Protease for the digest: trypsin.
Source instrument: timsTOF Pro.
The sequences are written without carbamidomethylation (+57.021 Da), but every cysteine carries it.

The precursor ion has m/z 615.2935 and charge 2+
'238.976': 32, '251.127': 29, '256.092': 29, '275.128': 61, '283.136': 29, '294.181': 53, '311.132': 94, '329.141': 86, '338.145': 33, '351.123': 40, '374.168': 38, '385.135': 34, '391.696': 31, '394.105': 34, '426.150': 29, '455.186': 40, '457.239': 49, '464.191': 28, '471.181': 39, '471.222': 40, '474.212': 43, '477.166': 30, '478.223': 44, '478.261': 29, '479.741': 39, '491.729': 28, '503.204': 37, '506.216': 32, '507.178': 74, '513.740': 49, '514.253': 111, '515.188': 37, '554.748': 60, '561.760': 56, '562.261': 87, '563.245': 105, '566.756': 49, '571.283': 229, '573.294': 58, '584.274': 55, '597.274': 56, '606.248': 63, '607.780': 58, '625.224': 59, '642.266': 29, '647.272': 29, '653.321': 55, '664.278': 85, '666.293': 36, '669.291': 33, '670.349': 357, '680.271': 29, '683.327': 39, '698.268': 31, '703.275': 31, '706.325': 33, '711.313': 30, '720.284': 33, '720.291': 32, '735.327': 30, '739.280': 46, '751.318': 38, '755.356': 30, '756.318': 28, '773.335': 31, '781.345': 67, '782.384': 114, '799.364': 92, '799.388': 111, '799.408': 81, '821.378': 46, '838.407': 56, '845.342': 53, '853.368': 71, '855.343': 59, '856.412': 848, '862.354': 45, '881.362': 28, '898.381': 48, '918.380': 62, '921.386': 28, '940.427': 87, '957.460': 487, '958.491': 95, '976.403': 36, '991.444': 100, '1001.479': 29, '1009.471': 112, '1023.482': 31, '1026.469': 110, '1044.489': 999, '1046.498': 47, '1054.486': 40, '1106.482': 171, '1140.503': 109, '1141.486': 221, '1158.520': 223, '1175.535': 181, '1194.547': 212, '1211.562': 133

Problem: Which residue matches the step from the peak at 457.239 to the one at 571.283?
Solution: Peak-to-peak difference 114.044; matches asparagine (N), residue mass 114.043.

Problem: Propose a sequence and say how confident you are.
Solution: ANSTGEVNYFK 99%

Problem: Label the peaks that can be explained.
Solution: 256.092 (b3-17) | 294.181 (y2) | 374.168 (b4) | 457.239 (y3) | 506.216 (internal-EVNY) | 513.740 (y9-18^2+) | 571.283 (y4) | 642.266 (b7-17) | 653.321 (y5-17) | 670.349 (y5) | 773.335 (b8) | 799.388 (y6) | 838.407 (y7-18) | 856.412 (y7) | 918.380 (b9-18) | 940.427 (y8-17) | 957.460 (y8) | 1026.469 (y9-18) | 1044.489 (y9) | 1158.520 (y10)

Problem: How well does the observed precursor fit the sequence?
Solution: We calculate m/z 615.2935, so the error is 0.0 ppm.

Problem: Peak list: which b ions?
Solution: b4 and b8.

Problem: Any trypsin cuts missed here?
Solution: None were missed.

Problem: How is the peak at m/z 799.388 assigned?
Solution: mz=799.388; ion=y6; description=the last 6 residues (EVNYFK), charge 1+